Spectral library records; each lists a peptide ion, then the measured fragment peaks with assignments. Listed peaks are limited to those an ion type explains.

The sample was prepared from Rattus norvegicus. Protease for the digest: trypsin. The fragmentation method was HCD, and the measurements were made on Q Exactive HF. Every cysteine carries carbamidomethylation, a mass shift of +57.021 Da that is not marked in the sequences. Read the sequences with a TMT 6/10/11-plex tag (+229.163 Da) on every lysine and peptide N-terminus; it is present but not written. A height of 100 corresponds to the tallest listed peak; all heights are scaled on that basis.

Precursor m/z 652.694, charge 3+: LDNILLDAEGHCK
102.055, 7 "imm E"; 110.072, 59 "imm H";
167.093, 9 "GH-CO internal"; 195.089, 12 "GH internal";
229.118, 9 "LD internal"; 230.171, 64 "intact tag";
315.261, 7 "a1"; 337.187, 41 "y3²⁺";
342.204, 10 "LLD internal"; 343.255, 14 "b1";
365.697, 28 "y4²⁺"; 376.276, 86 "y1";
430.219, 10 "y5²⁺"; 458.282, 20 "b2";
465.739, 26 "y6²⁺"; 523.250, 10 "y7²⁺";
536.307, 100 "y2"; 572.325, 44 "b3";
646.693, 8 "prec-H2O³⁺"; 647.025, 14 "prec-H2O³⁺ 13C";
657.414, 14 "a4"; 673.364, 23 "y3";
685.410, 88 "b4"; 730.388, 42 "y4";
798.494, 50 "b5"; 841.414, 7 "y5-H2O";
859.432, 15 "y5"; 911.575, 13 "b6";
930.472, 13 "y6"; 1026.605, 35 "b7";
1045.493, 21 "y7"; 1097.642, 12 "b8";
1158.571, 10 "y8"; 1226.687, 14 "b9";
1283.711, 17 "b10"
Posterior probability: 99%